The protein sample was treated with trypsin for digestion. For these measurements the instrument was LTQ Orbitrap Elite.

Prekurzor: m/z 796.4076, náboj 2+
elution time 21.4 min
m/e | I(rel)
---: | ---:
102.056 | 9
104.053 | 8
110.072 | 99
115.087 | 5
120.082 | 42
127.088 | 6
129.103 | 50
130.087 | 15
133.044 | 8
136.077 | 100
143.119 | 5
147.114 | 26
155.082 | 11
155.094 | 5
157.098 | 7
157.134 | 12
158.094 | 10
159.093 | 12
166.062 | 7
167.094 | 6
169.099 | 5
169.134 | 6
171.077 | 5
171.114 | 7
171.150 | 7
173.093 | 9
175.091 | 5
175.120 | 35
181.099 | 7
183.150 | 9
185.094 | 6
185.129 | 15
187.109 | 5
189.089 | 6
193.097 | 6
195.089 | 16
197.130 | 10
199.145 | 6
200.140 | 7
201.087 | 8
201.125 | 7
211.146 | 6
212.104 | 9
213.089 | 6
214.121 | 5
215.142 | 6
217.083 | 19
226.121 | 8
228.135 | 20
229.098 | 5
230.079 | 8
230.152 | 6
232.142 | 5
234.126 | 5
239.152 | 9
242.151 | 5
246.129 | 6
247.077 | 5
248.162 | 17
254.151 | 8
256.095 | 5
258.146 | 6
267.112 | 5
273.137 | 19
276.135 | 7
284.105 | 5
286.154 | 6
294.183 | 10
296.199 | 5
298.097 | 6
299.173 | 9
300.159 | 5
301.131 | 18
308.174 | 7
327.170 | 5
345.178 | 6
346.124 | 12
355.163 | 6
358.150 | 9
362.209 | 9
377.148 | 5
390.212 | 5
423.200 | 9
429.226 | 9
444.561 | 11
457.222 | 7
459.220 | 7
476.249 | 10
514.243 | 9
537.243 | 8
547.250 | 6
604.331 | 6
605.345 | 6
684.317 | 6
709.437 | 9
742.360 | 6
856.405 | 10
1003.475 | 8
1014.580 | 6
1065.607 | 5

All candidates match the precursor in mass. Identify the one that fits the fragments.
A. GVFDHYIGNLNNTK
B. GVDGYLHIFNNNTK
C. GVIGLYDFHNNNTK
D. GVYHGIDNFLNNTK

D: GVYHGIDNFLNNTK. Count of matched b and y ions: 6 for A, 6 for B, 5 for C and 10 for D.

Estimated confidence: 0.99
Ion assignments:
- Imm-Y, 136.077
- Imm-H, 110.072
- a2, 129.103
- Imm-F, 120.082
- y1, 147.114
- y2, 248.162
- y1-17, 130.087
- y4, 476.249
- b8, 856.405
- b5, 514.243
- internal HGID, 423.200
- a4, 429.226
- y3, 362.209
- b9, 1003.475
- internal HGI, 308.174
- b2, 157.098
- y4-17, 459.220
- b4, 457.222
- y3-17, 345.178
- y2-18, 230.152
- b7, 742.360
- internal DNF, 377.148